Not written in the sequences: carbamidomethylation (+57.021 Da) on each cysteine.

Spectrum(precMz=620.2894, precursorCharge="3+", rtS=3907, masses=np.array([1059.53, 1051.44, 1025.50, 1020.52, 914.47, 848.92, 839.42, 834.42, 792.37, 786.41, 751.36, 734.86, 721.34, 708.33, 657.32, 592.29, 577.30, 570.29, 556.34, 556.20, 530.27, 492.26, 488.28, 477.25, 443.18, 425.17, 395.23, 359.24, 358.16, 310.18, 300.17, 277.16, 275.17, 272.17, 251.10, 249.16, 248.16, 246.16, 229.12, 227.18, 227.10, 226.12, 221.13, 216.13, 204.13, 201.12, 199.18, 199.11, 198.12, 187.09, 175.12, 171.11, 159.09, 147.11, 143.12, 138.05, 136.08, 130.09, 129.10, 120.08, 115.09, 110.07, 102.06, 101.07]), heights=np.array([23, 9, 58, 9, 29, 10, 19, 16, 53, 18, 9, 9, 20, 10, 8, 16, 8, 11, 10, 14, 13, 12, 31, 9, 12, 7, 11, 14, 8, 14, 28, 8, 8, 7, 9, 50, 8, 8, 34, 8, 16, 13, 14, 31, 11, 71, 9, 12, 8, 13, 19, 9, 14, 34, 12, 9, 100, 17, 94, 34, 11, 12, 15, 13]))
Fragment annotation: y1 +K (147.11) | y2 +G (204.13) | y3 +A (275.17) | y6 +SET (592.29) | y7 +E (721.34) | y8 +L (834.42) | y10 +PQ (1059.53) | y10^2 (530.27) | y14^2 (751.36) | b2 +DL (229.12) | b3 +E (358.16) | y1-H2O (129.10) | y1-NH3 (130.09) | a2 (201.12) | int EPES (443.18) | immonium Q (101.07) | immonium E (102.06)
Suggested sequence: DLEPESEPQLESETAGK
Assignment confidence: high
Precursor error: -0.9 ppm | Share of listed intensity explained: 33% | Backbone bonds with an ion: 9 of 16 | Protein: Epidermal growth factor receptor kinase substrate 8-like protein 1 (EPS8L1, Q8TE68) | Protein positions: 465-481 | Measured neutral mass: 1857.846 Da | Order not shown by the fragments: D1-L2, P4-E7, P8-Q9, S12-T14

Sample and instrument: Material from Homo sapiens was analysed. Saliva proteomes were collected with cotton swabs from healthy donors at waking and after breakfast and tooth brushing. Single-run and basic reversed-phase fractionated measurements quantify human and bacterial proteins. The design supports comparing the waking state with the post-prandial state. Sample details: material: saliva; clinical group: healthy; fraction: 5. The digest was prepared with trypsin. MS/MS fragmentation: HCD.